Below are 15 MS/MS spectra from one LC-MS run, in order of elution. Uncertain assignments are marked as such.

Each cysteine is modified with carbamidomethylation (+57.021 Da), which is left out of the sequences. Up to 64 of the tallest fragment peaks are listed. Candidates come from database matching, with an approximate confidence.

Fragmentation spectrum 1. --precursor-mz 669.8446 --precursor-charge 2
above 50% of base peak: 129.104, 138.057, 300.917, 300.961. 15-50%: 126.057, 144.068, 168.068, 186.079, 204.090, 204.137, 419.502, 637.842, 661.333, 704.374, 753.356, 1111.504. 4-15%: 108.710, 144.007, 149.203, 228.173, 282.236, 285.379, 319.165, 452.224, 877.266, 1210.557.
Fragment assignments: 204.137 (y2); 452.224 (y4); 753.356 (y7); 1111.504 (y10); 228.173 (b2); 129.104 (y1-H2O); 637.842 (precursor-CH4SO 2+); 661.333 (precursor-NH3 2+)
ID: KVETQTAETM(+15.99)GK
Reliability: 0.90
Formula: C54H95N15O22S

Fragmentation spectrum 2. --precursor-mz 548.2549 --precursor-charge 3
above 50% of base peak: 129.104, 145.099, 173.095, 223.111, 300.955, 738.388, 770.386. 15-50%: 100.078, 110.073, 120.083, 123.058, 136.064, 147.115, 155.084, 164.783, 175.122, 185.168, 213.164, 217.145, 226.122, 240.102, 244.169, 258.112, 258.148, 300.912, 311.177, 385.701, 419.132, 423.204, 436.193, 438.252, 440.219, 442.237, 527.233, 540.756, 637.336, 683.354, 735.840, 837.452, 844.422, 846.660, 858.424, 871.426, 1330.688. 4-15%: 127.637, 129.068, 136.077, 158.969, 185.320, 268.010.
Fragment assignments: 147.115 (y1); 244.169 (y2); 438.252 (y4); 683.354 (y7); 770.386 (y8); 385.701 (y8 2+); 871.426 (y9); 735.840 (y14 2+); 173.095 (b2); 129.104 (y1-H2O); 155.084 (b2-H2O); 226.122 (b3-H2O); 145.099 (a2); 110.073 (imm H); 120.083 (imm F)
ID: ATASM(+15.99)M(+15.99)FTSGSTGHPK
Reliability: 0.90
Formula: C67H107N19O25S2

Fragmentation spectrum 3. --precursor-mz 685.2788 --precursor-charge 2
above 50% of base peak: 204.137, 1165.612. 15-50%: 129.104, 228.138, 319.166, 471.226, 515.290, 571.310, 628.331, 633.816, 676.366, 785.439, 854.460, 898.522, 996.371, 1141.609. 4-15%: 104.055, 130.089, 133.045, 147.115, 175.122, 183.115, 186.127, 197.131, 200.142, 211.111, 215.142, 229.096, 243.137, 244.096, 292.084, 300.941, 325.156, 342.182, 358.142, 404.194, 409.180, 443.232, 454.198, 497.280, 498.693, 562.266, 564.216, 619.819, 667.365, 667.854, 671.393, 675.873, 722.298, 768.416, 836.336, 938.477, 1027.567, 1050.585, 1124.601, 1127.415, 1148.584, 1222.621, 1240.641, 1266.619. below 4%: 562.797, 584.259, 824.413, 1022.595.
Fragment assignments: 175.122 (y1); 404.194 (y4); 562.266 (y6); 722.298 (y7); 836.336 (y8); 996.371 (y9); 498.693 (y9 2+); 1127.415 (y10); 564.216 (y10 2+); 243.137 (b2); 215.142 (a2); 104.055 (imm M); 133.045 (imm C(cam))
ID: ELMCNCGTGGDR
Reliability: 0.90
Formula: C50H84N18O21S3
Probable co-eluting peptide: LNNELNRPVDGK, charge 2, m/z 684.88; its peaks: 147.115 (y1); 204.137 (y2); 228.138 (b2); 319.166 (y3); 342.182 (b3); 471.226 (b4); 515.290 (y5); 671.393 (y6); 785.439 (y7); 854.460 (b7); 898.522 (y8); 1027.567 (y9); 1050.585 (b9); 1141.609 (y10); 1165.612 (b10)

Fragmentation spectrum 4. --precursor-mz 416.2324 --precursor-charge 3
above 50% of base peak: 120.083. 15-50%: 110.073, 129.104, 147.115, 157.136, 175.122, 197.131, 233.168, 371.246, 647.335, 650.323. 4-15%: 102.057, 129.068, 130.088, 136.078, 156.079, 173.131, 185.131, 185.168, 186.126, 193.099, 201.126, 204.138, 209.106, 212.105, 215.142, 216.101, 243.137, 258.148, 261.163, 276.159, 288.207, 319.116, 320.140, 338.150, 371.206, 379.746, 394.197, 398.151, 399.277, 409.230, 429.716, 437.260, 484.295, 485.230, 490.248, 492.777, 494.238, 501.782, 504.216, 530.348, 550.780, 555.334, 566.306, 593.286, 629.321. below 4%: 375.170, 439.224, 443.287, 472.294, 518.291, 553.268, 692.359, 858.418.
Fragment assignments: 147.115 (y1); 593.286 (y5); 692.359 (y6); 371.206 (b3); 484.295 (b4); 555.334 (b5); 129.104 (y1-H2O); 130.088 (y1-NH3); 120.083 (b2-NH3 2+); 102.057 (imm E)
ID: RVDIAVEETSK
Reliability: 0.90
Formula: C52H91N15O20
Probable co-eluting peptide: FLEAHPNYEK, charge 3, m/z 416.55; its peaks: 261.163 (b2); 276.159 (y2); 439.224 (y3); 553.268 (y4); 650.323 (y5); 858.418 (y7)

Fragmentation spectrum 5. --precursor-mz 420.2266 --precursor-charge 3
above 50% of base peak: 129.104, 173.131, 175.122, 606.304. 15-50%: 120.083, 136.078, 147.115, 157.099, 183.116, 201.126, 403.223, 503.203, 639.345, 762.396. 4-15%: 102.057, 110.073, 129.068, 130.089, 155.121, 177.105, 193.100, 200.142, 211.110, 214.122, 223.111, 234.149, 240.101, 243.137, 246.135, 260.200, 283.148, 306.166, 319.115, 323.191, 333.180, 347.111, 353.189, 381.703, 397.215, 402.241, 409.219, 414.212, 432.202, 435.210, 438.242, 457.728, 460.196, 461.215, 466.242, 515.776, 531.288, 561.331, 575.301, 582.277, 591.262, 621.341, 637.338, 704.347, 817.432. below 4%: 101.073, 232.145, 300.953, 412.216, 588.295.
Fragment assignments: 147.115 (y1); 438.242 (y3); 575.301 (y4); 704.347 (y5); 817.432 (y6); 409.219 (y6 2+); 466.242 (y7 2+); 515.776 (y8 2+); 129.104 (y1-H2O); 130.089 (y1-NH3); 457.728 (y7-NH3 2+); 211.110 (b2-H2O); 102.057 (a1); 201.126 (a2); 101.073 (imm Q); 110.073 (imm H); 136.078 (imm Y)
ID: EVVNLEHYQK
Reliability: 0.99
Formula: C56H87N15O18

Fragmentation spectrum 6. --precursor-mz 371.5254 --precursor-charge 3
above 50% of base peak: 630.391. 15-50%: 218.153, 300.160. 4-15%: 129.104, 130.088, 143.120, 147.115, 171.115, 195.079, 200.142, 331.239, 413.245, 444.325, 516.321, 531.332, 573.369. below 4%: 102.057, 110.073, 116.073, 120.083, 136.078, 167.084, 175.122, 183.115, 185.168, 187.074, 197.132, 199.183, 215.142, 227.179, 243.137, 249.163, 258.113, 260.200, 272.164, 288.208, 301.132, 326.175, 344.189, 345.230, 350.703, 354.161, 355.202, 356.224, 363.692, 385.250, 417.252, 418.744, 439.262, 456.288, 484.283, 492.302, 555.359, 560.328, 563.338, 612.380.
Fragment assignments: 147.115 (y1); 260.200 (y2); 560.328 (y4); 418.744 (y6 2+); 130.088 (y1-NH3); 102.057 (a1); 110.073 (imm H); 136.078 (imm Y)
ID: EM(+15.99)LYHYLK
Reliability: 0.90
Formula: C52H77N11O14S

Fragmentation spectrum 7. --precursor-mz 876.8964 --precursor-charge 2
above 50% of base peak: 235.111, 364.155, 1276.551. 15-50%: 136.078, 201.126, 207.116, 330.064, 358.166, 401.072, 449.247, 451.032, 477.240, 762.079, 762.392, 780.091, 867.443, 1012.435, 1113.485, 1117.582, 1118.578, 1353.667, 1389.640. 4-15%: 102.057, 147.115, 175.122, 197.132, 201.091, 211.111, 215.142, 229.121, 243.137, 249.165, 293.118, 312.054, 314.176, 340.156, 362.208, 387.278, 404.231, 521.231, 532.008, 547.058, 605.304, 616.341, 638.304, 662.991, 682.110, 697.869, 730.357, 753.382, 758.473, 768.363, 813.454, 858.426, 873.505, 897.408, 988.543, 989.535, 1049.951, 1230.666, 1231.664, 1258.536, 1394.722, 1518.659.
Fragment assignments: 147.115 (y1); 362.208 (y3); 768.363 (y6); 897.408 (y7); 1012.435 (y8); 1113.485 (y9); 1389.640 (y11); 235.111 (b2); 364.155 (b3); 477.240 (b4); 1276.551 (b10); 1258.536 (b10-H2O); 207.116 (a2); 449.247 (a4); 201.091 (AE internal); 215.142 (EI-CO internal); 243.137 (EI internal); 293.118 (EY internal); 314.176 (AEI internal); 102.057 (imm E); 136.078 (imm Y)
ID: YAEIYTDEYQDTNK
Reliability: 0.99
Formula: C77H109N17O30

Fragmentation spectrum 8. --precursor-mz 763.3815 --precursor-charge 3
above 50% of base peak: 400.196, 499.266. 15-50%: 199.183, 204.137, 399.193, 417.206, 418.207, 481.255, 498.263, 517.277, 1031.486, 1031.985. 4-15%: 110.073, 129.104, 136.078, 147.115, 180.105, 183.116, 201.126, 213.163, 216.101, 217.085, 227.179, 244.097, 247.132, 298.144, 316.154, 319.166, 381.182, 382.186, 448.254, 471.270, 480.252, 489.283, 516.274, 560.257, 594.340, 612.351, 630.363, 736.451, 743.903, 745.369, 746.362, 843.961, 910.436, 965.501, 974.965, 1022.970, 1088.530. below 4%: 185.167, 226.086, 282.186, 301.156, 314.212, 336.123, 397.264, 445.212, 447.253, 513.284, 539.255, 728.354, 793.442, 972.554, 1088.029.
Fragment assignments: 147.115 (y1); 1031.486 (y17 2+); 1088.029 (y18 2+); 227.179 (b2); 1022.970 (y17-NH3 2+); 560.257 (b9-H2O 2+); 199.183 (a2); 110.073 (imm H); 1031.985 (y17 2+ iso1)
ID: ILNEECQHLDEGNPIEHIK
Reliability: 0.60

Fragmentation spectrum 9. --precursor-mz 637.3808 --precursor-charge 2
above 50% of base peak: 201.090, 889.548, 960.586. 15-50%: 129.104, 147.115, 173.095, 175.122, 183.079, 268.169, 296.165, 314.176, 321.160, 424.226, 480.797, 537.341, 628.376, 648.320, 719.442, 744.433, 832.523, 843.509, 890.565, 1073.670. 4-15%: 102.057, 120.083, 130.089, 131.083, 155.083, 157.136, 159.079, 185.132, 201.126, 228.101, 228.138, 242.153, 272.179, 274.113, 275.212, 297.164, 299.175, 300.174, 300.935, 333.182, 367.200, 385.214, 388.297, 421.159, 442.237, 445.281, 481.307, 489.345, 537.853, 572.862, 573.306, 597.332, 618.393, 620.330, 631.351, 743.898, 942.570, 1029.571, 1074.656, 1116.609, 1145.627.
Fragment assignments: 147.115 (y1); 275.212 (y2); 388.297 (y3); 489.345 (y4); 618.393 (y5); 719.442 (y6); 832.523 (y7); 889.548 (y8); 445.281 (y8 2+); 960.586 (y9); 480.797 (y9 2+); 1073.670 (y10); 537.341 (y10 2+); 572.862 (y11 2+); 201.090 (b2); 314.176 (b3); 385.214 (b4); 442.237 (b5); 129.104 (y1-H2O); 130.089 (y1-NH3); 942.570 (y9-H2O); 183.079 (b2-H2O); 296.165 (b3-H2O); 367.200 (b4-H2O); 424.226 (b5-H2O); 102.057 (a1); 173.095 (a2); 628.376 (precursor-H2O 2+); 157.136 (AI-CO internal); 185.132 (AI internal); 242.153 (IAG internal)
ID: EAIAGLTETLKK
Reliability: 0.99
Formula: C56H100N14O19
Probable co-eluting peptide: ASSGEVINAIADK, charge 2, m/z 637.84; its peaks: 159.079 (b2); 333.182 (y3); 631.351 (y6); 744.433 (y7); 843.509 (y8); 1029.571 (y10); 1116.609 (y11)

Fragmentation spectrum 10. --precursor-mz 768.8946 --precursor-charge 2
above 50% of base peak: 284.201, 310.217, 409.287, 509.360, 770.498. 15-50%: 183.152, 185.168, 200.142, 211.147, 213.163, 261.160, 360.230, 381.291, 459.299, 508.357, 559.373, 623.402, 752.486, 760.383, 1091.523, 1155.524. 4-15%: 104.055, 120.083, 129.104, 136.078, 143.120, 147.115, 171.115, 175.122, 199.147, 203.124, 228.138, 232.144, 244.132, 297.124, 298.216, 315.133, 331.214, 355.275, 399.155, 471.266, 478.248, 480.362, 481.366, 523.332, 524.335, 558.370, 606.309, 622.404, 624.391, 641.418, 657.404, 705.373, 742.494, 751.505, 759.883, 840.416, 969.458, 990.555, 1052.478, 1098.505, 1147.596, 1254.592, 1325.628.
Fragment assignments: 147.115 (y1); 990.555 (y9); 315.133 (b3); 297.124 (b3-H2O); 399.155 (b4-NH3); 759.883 (precursor-H2O 2+); 760.383 (precursor-NH3 2+); 104.055 (imm M)
ID: QGETMSSLADELKK
Reliability: 0.60

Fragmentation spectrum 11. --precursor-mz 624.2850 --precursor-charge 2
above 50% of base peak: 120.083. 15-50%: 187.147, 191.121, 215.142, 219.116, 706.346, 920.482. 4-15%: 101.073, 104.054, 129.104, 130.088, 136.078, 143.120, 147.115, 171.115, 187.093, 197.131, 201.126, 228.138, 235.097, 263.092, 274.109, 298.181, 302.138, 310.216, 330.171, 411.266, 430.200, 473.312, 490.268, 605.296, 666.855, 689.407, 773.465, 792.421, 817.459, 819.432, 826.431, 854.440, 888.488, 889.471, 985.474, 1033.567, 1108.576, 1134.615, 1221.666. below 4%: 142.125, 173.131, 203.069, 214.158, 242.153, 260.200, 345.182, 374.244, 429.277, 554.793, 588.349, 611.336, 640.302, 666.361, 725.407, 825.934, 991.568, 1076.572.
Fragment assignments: 147.115 (y1); 640.302 (y5); 854.440 (y7); 985.474 (y8); 263.092 (b2); 129.104 (y1-H2O); 130.088 (y1-NH3); 235.097 (a2); 101.073 (imm Q); 104.054 (imm M); 136.078 (imm Y)
ID: MMMTLSDYQK
Reliability: 0.90
Formula: C52H86N12O17S3

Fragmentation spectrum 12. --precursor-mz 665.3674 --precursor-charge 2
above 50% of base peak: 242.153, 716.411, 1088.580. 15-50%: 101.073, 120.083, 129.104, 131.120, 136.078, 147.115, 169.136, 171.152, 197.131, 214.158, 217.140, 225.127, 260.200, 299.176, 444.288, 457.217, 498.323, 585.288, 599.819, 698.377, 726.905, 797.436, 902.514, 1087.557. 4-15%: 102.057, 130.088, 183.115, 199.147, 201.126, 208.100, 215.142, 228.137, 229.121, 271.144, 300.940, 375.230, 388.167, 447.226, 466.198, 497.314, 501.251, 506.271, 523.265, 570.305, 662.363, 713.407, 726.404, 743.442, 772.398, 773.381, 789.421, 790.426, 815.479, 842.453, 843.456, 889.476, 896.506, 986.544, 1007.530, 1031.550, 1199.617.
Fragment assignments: 147.115 (y1); 260.200 (y2); 375.230 (y3); 506.271 (y4); 716.411 (y6); 815.479 (y7); 902.514 (y8); 1031.550 (y9); 1088.580 (y10); 242.153 (b2); 299.176 (b3); 129.104 (y1-H2O); 130.088 (y1-NH3); 1199.617 (y11-NH3); 599.819 (y11-H2O 2+); 225.127 (b2-NH3); 214.158 (a2); 169.136 (VP-CO internal); 197.131 (VP internal); 201.126 (DI-CO internal); 229.121 (DI internal); 457.217 (PLMD internal); 570.305 (PLMDI internal); 101.073 (imm Q); 102.057 (imm E)
ID: IQGESVPLMDIK
Reliability: 0.99
Formula: C58H100N14O19S
Probable co-eluting peptide: SYHLVIEYPVQTINGEK, charge 3, m/z 664.02; its peaks: 388.167 (b3); 447.226 (y4); 501.251 (b4); 713.407 (b6); 789.421 (y7); 842.453 (b7)

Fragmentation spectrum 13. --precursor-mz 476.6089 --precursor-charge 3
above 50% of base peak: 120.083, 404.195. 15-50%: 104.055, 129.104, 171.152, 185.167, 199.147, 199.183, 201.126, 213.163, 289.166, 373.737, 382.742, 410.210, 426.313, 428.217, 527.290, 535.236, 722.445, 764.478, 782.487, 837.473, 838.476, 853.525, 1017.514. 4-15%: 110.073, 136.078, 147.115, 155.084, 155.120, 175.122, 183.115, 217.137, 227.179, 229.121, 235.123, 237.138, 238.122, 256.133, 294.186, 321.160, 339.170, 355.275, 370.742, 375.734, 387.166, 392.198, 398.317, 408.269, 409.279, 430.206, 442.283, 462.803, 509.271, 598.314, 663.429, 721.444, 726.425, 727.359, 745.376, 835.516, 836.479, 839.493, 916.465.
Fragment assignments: 147.115 (y1); 916.465 (y8); 1017.514 (y9); 213.163 (b2); 185.167 (a2); 110.073 (imm H); 120.083 (imm F)
ID: LVVVTDAELFGHK
Reliability: 0.90
Formula: C66H106N16O19

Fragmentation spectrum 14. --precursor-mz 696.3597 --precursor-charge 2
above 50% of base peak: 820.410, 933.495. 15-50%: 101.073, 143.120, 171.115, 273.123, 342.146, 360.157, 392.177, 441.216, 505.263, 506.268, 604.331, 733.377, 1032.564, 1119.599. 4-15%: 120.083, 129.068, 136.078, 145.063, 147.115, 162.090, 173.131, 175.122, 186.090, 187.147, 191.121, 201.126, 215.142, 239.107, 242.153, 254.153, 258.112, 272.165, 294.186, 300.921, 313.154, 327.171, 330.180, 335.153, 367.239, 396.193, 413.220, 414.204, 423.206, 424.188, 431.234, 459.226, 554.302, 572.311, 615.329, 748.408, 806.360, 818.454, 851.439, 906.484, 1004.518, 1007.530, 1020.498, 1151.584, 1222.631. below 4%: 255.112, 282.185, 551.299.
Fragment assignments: 175.122 (y1); 335.153 (y2); 392.177 (y3); 505.263 (y4); 604.331 (y5); 733.377 (y6); 820.410 (y7); 933.495 (y8); 1032.564 (y9); 1119.599 (y10); 145.063 (b2); 273.123 (b3); 360.157 (b4); 459.226 (b5); 572.311 (b6); 551.299 (y10-H2O 2+); 615.329 (y11-H2O 2+); 255.112 (b3-H2O); 342.146 (b4-H2O); 441.216 (b5-H2O); 554.302 (b6-H2O); 431.234 (a5); 173.131 (LS-CO internal); 186.090 (GQ internal); 201.126 (LS internal); 101.073 (imm Q)
ID: SGQSVLSEVIGCR
Reliability: 0.99
Formula: C56H98N18O21S
Probable co-eluting peptide: AVAFGEALQPDFK, charge 2, m/z 696.87; its peaks: 147.115 (y1); 171.115 (b2); 242.153 (b3); 294.186 (y2); 506.268 (y4); 818.454 (y7); 1004.518 (y9); 1151.584 (y10); 1222.631 (y11)

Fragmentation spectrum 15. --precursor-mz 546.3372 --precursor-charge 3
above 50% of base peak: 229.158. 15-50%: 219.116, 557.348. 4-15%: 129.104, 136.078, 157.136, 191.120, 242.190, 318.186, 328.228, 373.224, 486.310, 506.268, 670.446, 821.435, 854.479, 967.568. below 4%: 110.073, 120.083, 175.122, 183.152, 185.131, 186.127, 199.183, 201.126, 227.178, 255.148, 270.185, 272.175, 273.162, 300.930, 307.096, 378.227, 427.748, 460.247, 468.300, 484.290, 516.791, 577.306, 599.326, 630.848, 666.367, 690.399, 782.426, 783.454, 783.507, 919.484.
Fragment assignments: 175.122 (y1); 272.175 (y2); 373.224 (y3); 486.310 (y4); 557.348 (y5); 186.127 (b2); 599.326 (b6); 783.454 (b8); 854.479 (b9); 427.748 (b9 2+); 967.568 (b10); 484.290 (b10 2+); 255.148 (y2-NH3); 468.300 (y4-H2O)
ID: GKQVGEAIAILALTPR
Reliability: 0.99
Formula: C73H129N21O21

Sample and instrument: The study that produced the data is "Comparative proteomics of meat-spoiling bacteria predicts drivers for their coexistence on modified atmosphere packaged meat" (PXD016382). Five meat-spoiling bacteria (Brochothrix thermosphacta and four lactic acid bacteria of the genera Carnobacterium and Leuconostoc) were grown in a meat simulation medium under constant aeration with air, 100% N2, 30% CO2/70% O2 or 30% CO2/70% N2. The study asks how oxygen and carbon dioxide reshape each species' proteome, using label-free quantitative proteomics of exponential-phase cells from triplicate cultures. Sample conditions: material: bacterial cells; medium: meat simulation medium; time: exponential growth phase. Proteins were proteolysed with trypsin. MS/MS on Q Exactive HF-X, fragmentation by HCD.